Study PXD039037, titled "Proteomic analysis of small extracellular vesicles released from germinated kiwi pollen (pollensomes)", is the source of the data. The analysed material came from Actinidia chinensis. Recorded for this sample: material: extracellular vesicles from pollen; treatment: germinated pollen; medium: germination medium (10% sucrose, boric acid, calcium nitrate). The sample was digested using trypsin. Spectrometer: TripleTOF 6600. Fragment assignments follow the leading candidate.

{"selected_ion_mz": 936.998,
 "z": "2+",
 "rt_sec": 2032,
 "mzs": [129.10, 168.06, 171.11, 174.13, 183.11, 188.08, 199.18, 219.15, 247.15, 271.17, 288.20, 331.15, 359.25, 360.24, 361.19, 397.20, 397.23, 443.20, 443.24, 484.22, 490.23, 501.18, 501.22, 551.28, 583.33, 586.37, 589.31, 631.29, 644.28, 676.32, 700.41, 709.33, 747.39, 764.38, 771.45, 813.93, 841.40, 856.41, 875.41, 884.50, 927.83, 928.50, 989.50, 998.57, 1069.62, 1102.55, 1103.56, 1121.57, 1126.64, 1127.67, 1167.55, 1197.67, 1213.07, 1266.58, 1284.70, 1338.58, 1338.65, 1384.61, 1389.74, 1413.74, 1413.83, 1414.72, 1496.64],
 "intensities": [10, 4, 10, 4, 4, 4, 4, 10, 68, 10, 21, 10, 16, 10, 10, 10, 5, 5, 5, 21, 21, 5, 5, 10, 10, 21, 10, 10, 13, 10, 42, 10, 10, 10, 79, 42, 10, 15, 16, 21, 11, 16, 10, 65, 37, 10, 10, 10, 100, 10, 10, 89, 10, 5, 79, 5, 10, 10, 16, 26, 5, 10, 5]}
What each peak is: 288.20 y2 +IR; 359.25 y3 +A; 586.37 y5 +NL; 700.41 y6 +N; 771.45 y7 +A; 998.57 y9 +NI; 1069.62 y10 +A; 1126.64 y11 +G; 1197.67 y12 +A; 1284.70 y13 +S; 1413.74 y14 +E; 764.38 y16++ +GG; 813.93 y17++ +V; 247.15 b2 +VF; 676.32 b7; 875.41 b10 +AGA; 1102.55 b12 +NI; 271.17 y2-NH3; 219.15 a2; 928.50 p-NH3++
Likeliest peptide: VFVGGESAGANIANNLAIR, 99%
Chemical formula: C81H133N25O26
Explained intensity: 65%
Precursor neutral mass: 1871.981 Da
Residues whose order the peaks leave open: V1-F2, N11-I12, N15-L16, I18-R19